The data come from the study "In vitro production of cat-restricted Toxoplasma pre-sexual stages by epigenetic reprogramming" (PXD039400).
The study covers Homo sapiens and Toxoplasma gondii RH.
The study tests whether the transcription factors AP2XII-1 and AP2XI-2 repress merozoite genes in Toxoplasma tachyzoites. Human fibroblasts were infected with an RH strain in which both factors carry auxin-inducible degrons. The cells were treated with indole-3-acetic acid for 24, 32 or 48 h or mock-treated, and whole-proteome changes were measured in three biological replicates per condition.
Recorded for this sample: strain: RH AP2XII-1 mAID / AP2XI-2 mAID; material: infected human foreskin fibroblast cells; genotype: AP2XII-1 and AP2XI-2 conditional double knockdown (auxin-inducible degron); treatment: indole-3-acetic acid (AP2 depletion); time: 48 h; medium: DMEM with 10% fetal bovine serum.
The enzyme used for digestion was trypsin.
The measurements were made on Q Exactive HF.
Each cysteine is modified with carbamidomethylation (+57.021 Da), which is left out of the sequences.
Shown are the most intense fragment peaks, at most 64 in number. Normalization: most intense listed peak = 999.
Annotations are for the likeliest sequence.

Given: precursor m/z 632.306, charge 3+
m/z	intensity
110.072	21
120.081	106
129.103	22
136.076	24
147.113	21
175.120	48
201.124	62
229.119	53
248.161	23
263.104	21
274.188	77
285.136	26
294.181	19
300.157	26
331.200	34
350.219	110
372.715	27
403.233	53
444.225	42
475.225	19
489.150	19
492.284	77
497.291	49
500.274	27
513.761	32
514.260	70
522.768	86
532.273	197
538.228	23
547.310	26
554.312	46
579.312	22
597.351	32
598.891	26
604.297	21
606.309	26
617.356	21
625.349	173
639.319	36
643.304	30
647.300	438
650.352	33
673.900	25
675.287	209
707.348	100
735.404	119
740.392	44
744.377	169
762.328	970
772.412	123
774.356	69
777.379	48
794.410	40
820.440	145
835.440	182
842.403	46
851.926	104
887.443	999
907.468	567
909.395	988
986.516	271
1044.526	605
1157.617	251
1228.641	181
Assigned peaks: 175.120 = y1 +R, 274.188 = y2 +V, 403.233 = y3 +E, 532.273 = y4 +E, 647.300 = y5 +D, 762.328 = y6 +D, 909.395 = y7 +F, 350.219 = b3 +LVH, 497.291 = b4 +F, 554.312 = b5 +G, 625.349 = b6 +A, 772.412 = b7 +F, 887.443 = b8 +D, 444.225 = b8^2, 986.516 = b9 +V, 514.260 = y4-H2O, 597.351 = a6, 201.124 = internal EV-CO, 229.119 = internal EV, 263.104 = internal FD, 285.136 = internal HF, 489.150 = internal DDEE, 110.072 = imm H, 120.081 = imm F
Possible peptides:
#1 LVHFGAFDVFDDEEVR | 0.99
Modifications: none; Protein: Glutaredoxin domain-containing protein (BN1205_035940, B9PNS0); Protein's organism: Toxoplasma gondii; Measured neutral mass: 1893.896 Da; Order not fixed by the main ion series: L1-H3